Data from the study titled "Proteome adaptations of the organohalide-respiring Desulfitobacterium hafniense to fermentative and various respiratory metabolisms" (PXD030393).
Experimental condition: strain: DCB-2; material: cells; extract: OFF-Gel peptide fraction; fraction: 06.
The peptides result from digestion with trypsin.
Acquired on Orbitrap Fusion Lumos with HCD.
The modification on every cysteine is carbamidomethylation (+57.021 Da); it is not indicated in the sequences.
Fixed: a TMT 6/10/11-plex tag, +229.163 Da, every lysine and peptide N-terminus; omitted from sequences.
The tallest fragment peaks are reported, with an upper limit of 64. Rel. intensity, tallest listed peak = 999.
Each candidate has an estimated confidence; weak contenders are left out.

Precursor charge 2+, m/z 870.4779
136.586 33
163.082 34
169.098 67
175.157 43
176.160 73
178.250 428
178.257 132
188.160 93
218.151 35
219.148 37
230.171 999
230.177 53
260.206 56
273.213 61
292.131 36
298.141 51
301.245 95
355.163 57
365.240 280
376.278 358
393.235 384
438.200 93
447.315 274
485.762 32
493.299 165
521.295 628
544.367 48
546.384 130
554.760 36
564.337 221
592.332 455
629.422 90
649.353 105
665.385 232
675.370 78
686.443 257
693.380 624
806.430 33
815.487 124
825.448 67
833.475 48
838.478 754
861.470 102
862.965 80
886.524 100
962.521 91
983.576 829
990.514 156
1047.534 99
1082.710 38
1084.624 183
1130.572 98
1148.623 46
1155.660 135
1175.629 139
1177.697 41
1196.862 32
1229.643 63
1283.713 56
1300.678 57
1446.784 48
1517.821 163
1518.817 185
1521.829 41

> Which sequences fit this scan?
YQATPAEGM[Oxidation]VAK
Match confidence: 0.99

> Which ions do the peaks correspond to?
230.171 = whole tag | 298.141 = int. PAE | 355.163 = int. PAEG | 365.240 = a1 | 376.278 = y1 | 393.235 = b1 | 447.315 = y2 | 493.299 = a2 | 521.295 = b2 | 546.384 = y3 | 564.337 = a3 | 592.332 = b3 | 629.422 = y4-CH4SO | 665.385 = a4 | 675.370 = b4-H2O | 686.443 = y5-CH4SO | 693.380 = b4 | 815.487 = y6-CH4SO | 833.475 = a6 | 838.478 = precursor-CH4SO^2 | 861.470 = b6 | 886.524 = y7-CH4SO | 962.521 = a7 | 983.576 = y8-CH4SO | 990.514 = b7 | 1047.534 = b8 | 1084.624 = y9-CH4SO | 1130.572 = b9-CH4SO | 1148.623 = y9 | 1155.660 = y10-CH4SO | 1229.643 = b10-CH4SO | 1283.713 = y11-CH4SO | 1300.678 = b11-CH4SO

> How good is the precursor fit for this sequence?
The calculated m/z comes out at 870.4738, for an error of +4.8 ppm.

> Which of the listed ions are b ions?
b1, b2, b3, b4, b6, b7 and b8.

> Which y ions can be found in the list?
y1, y2, y3 and y9.